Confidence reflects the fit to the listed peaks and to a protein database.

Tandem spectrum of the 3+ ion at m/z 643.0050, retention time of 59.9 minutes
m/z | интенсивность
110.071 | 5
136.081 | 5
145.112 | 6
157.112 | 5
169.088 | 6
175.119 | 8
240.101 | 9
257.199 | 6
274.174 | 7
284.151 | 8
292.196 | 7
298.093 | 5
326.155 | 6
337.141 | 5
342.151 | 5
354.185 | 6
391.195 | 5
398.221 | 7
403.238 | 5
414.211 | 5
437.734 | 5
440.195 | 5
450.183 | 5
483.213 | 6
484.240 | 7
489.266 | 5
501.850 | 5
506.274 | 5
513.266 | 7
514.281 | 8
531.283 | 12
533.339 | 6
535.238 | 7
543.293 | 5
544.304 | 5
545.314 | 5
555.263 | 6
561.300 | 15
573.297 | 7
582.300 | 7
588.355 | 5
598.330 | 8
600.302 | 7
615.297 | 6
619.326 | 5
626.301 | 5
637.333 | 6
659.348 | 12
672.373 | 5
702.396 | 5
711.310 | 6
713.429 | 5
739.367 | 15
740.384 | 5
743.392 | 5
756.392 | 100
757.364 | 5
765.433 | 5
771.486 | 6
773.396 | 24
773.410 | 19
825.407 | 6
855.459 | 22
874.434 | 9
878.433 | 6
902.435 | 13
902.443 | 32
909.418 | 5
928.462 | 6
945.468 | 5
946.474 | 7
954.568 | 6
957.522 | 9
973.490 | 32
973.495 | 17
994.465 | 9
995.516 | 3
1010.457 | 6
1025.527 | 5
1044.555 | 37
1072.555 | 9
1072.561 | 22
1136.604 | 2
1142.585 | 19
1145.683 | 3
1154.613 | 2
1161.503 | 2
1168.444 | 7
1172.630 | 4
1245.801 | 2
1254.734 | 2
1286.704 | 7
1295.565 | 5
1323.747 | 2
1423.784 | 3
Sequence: (+144.10)-RPYPDEAVVPQQEVR, firm
Molecular formula: C82[13C]3H135N24[15N]O26
Protein match: Uncharacterized protein (DN052_07885, A0A2W1K320)
Position in protein: 270-284
Precursor neutral mass: 1925.993 Da
Order not fixed by the main ion series: R1-D5, Q12-V14
Ions assigned: 756.39 y6; 1044.56 a8; 902.44 b6; 973.49 b7; 855.46 y7; 773.41 b5; 739.37 y6-NH3; 531.28 y4; 659.35 y5; 1072.56 b8; 175.12 y1; 533.34 a3; 637.33 parent-NH3³⁺; 544.30 b3-NH3; 1136.60 y10-H2O; 1154.61 y10

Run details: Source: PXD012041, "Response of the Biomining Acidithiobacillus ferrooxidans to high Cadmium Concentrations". The sample material stems from Acidithiobacillus ferrooxidans ATCC 53993. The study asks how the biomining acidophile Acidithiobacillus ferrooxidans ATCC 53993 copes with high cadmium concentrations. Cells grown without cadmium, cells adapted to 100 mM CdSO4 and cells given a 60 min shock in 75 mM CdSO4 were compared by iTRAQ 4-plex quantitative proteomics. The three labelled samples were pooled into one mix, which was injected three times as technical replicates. Experimental condition: strain: ATCC 53993; material: cells; itraq mix: control (114), adapted to 100 mM CdSO4 (115), 60 min shock in 75 mM CdSO4 (116). enzyme=trypsin. Instrument = TripleTOF 5600.